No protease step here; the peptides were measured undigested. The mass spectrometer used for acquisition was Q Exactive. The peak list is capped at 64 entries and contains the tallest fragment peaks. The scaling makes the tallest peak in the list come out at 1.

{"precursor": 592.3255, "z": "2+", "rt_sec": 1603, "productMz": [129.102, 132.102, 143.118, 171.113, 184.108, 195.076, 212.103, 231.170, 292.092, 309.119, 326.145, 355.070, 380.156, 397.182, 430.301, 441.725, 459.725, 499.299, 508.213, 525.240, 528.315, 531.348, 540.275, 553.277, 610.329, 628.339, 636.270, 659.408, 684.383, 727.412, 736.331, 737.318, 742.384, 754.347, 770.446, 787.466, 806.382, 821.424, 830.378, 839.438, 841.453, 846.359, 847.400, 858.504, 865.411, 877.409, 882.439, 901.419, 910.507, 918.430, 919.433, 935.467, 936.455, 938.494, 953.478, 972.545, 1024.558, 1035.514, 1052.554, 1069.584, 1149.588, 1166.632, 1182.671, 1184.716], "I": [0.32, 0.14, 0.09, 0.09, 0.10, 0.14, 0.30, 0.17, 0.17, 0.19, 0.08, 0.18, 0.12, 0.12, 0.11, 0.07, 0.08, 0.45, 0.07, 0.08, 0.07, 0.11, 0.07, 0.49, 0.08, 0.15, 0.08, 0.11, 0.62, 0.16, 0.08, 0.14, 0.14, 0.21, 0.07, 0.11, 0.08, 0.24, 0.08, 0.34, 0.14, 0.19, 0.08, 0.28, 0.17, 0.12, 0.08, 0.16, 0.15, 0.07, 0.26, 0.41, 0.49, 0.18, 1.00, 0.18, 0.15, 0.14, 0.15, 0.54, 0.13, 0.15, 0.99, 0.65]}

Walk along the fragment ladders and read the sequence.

The precursor's neutral mass is 1182.636 Da, given m/z 592.3255 and charge 2+.

y-ion ladder, read starting at the C-terminus, from H2O plus a proton (19.018):
y1 132.102: +113.084 = L/I
y2 231.170: +99.068 = V
y4 430.301: +199.131 = a gap that fits A + K (order open)
y5 531.348: +101.047 = T
y6 659.408: +128.060 = Q
y7 787.466: +128.058 = Q
y8 858.504: +71.038 = A
y9 972.545: +114.041 = N
Remaining mass between the last y ion and MH+: 211.10 = a gap that fits N + P (order open)

b-ion ladder, read starting at the N-terminus, from a single proton (1.007):
b2 212.103: +211.096 = a gap that fits N + P (order open)
b3 326.145: +114.042 = N
b4 397.182: +71.037 = A
b5 525.240: +128.058 = Q
b7 754.347: +229.107 = a gap that fits Q + T (order open)
b8 882.439: +128.092 = K
b9 953.478: +71.039 = A
b10 1052.554: +99.076 = V
Interval from the last b ion to the full peptide (MH+ less H2O): 113.08 = L/I

Reading, N- to C-terminus: [211.096]NAQQTKAVL (unresolved stretches are given as masses). L = Leu or Ile.

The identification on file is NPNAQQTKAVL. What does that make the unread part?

211.096 Da is NP, whose residues add up to 211.096.
The whole peptide comes to 1182.636 Da, against 1182.636 measured.

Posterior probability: 99%
Fragment ions:
y1 132.102
AV-CO internal 143.118
AV internal 171.113
a2 184.108
b2-NH3 195.076
b2 212.103
y2 231.170
b3-NH3 309.119
b3 326.145
b4-NH3 380.156
b4 397.182
y4 430.301
b8++ 441.725
b5-NH3 508.213
b5 525.240
y5 531.348
b6-NH3 636.270
y6 659.408
b7-H2O 736.331
b7-NH3 737.318
b7 754.347
y7-NH3 770.446
y7 787.466
y8 858.504
b8-NH3 865.411
b8 882.439
b9-H2O 935.467
b9-NH3 936.455
b9 953.478
y9 972.545
a10 1024.558
b10-NH3 1035.514
b10 1052.554